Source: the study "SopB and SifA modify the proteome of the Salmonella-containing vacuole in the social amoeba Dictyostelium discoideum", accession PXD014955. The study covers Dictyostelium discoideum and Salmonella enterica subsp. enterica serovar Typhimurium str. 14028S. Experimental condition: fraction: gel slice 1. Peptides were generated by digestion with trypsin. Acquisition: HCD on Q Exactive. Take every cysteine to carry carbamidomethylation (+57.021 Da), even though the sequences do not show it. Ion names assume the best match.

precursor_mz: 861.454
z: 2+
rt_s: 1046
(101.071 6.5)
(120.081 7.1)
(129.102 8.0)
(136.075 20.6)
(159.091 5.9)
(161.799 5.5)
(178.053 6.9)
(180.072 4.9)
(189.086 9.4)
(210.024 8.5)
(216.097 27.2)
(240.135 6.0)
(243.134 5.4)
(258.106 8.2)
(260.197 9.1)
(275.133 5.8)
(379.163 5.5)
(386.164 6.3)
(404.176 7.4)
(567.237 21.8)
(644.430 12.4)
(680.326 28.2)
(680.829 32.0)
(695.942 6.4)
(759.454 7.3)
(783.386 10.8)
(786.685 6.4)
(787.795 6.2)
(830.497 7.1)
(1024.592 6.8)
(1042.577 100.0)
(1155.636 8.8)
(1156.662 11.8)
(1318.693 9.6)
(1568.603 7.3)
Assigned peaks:
y10 1042.577
b6 680.326
int SQ 216.097
b5 567.237
imm Y 136.075
y6 644.430
b2 189.086
y2 260.197
b3-H2O 258.106
y1-H2O 129.102
b4 404.176
y7 759.454
y8 830.497
imm Q 101.071
b4-H2O 386.164
Call: TSSQYLPDAN[Deamidated]GITLLK
Est. probability: 0.99
Molecular formula: C76H124N18O27
Intensity explained: 63%
Backbone bonds with an ion: 8 of 15
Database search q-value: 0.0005
Protein match: Talin-A (talA, P0CE95)
Protein positions: 887-902
Species: Dictyostelium discoideum
Neutral mass: 1720.893 Da